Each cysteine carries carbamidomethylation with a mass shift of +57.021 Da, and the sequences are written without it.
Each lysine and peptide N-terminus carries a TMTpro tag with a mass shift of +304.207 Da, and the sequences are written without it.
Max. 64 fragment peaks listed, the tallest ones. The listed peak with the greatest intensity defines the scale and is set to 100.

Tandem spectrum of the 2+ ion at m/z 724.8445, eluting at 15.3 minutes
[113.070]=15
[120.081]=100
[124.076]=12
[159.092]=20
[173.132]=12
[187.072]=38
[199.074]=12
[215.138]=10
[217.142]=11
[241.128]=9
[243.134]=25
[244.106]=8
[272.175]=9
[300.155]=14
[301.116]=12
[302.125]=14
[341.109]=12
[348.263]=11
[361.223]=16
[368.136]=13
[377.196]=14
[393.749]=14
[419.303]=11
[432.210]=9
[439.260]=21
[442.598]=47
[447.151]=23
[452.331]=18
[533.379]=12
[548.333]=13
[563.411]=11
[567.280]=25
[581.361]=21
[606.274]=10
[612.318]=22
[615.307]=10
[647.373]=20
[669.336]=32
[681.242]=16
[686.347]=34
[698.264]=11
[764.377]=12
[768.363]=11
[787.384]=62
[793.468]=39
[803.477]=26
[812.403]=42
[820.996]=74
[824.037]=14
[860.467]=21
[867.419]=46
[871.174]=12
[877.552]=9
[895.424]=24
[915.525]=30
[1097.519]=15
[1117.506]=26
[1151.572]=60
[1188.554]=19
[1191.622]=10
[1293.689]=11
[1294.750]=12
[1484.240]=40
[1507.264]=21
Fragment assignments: 120.081 (immonium F), 159.092 (immonium W), 243.134 (y2-H2O), 612.318 (b2), 669.336 (b3), 1117.506 (b6), 1188.554 (b7)
Peptide call: FCGWFDAEL 0.30

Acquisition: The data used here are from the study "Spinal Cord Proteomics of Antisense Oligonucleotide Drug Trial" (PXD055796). The biological material was derived from Homo sapiens. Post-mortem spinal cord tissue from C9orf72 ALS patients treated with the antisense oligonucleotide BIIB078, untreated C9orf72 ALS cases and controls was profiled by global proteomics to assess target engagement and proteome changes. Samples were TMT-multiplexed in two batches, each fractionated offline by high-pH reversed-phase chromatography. The sample: run type: fraction series; material: spinal cord tissue; extract: high-pH reversed-phase peptide fraction; fraction: 87. Protease used: trypsin. Recorded with HCD fragmentation (instrument: Orbitrap Astral).